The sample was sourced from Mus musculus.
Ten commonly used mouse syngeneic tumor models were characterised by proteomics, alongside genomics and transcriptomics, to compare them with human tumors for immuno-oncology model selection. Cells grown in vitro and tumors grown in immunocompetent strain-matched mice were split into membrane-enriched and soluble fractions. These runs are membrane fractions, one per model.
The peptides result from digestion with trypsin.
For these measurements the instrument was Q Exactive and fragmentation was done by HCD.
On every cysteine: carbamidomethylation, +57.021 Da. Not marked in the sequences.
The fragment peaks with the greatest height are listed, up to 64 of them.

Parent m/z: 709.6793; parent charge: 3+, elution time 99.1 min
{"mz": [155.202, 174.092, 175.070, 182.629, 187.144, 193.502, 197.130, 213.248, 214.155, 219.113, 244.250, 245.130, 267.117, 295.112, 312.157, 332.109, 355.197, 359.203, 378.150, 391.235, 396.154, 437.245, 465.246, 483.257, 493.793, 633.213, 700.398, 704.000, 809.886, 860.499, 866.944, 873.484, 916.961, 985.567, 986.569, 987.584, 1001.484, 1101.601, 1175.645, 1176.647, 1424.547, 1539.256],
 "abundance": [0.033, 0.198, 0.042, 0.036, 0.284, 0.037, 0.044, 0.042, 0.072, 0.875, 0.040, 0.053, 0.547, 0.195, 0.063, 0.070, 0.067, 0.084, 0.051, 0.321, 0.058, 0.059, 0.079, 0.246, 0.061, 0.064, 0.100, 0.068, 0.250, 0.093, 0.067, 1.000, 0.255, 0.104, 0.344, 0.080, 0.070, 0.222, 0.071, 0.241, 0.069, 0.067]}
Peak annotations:
391.235  y_3
873.484  y_7
437.245  y_7^2
986.569  y_8
493.793  y_8^2
1101.601  y_9
809.886  y_13^2
916.961  y_15^2
295.112  b_2
396.154  b_3
378.150  b_3-H2O
267.117  a_2
704.000  precursor-NH3^3
245.130  internal-PF
332.109  internal-SDE
355.197  internal-PEK
483.257  internal-PEKQ
Top candidate: YMTISDEWDIPEKQPFK - 0.90
Modifications: none; Formula: C98H143N21O30S; Mass error: +6.1 ppm; Matched intensity: 57%; Backbone bonds with an ion: 7 of 16; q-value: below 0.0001; Taxon: Mus musculus